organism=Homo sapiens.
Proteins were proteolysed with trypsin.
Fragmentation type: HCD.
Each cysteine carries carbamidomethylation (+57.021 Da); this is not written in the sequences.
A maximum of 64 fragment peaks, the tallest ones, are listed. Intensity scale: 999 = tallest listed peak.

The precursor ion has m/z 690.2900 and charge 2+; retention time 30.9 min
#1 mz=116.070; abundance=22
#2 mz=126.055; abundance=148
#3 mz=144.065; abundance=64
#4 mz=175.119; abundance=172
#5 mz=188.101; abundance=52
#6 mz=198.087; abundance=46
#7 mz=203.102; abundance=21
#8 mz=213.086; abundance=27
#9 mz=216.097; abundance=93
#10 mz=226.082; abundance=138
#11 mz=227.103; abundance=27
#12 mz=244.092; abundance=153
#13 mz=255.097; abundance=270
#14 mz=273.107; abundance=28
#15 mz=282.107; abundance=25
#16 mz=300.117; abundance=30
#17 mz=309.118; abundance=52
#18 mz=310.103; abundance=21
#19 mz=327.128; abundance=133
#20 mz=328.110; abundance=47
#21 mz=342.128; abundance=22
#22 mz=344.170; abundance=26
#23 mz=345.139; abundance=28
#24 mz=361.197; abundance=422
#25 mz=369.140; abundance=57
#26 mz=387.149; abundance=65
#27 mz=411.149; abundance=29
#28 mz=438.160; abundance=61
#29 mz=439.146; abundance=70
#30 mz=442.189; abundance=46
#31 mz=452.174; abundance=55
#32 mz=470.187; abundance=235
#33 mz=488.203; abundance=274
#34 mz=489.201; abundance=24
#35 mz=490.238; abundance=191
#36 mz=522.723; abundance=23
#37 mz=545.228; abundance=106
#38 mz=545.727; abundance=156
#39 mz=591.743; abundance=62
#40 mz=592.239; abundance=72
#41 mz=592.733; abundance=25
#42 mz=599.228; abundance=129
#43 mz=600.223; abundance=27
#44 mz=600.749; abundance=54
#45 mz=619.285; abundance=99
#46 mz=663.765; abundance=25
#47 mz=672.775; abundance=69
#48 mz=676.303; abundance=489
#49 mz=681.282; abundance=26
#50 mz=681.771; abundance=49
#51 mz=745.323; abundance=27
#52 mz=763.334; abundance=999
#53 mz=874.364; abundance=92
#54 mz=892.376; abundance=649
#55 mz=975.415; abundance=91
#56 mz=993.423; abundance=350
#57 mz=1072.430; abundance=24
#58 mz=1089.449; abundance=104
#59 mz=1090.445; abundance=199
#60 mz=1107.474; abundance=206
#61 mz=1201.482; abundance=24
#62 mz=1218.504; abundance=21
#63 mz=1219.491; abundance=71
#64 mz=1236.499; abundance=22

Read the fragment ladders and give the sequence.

For the precursor at m/z 690.2900 in charge state 2+, the neutral mass is 1378.565 Da.

y ions, from the C-terminus, starting at water plus a proton (19.018):
y1 175.119: +156.101 = R
y2 361.197: +186.078 = W
y3 490.238: +129.041 = E
y4 619.285: +129.047 = E
y5 676.303: +57.018 = G
y6 763.334: +87.031 = S
y7 892.376: +129.042 = E
y8 993.423: +101.047 = T
y9 1107.474: +114.051 = N
y10 1236.499: +129.025 = E
From the end of the y ladder to the whole peptide (MH+): 143.07 = T with the terminal +42.01

b series from the N-terminal end, starting value H+ (1.007):
b1 144.065: +143.058 = T with the terminal +42.01
b2 273.107: +129.042 = E
b3 387.149: +114.042 = N

The matched sequence, [+42.0106]-TENTESGEEWR, has a theoretical mass of 1378.564 Da.

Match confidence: very strong, 99%
What each peak is: 116.070 a1, 144.065 b1, 175.119 y1, 188.101 NT-CO internal, 198.087 NT-H2O internal, 216.097 NT internal, 226.082 EN-H2O internal, 244.092 EN internal, 255.097 b2-H2O, 273.107 b2, 327.128 ENT-H2O internal, 344.170 y2-NH3, 345.139 ENT internal, 361.197 y2, 369.140 b3-H2O, 387.149 b3, 470.187 b4-H2O, 490.238 y3, 545.228 y9-H2O++, 545.727 y9-NH3++, 599.228 b5-H2O, 619.285 y4, 676.303 y5, 681.282 parent-H2O++, 681.771 parent-NH3++, 745.323 y6-H2O, 763.334 y6, 874.364 y7-H2O, 892.376 y7, 975.415 y8-H2O, 993.423 y8, 1089.449 y9-H2O, 1090.445 y9-NH3, 1107.474 y9, 1218.504 y10-H2O, 1219.491 y10-NH3, 1236.499 y10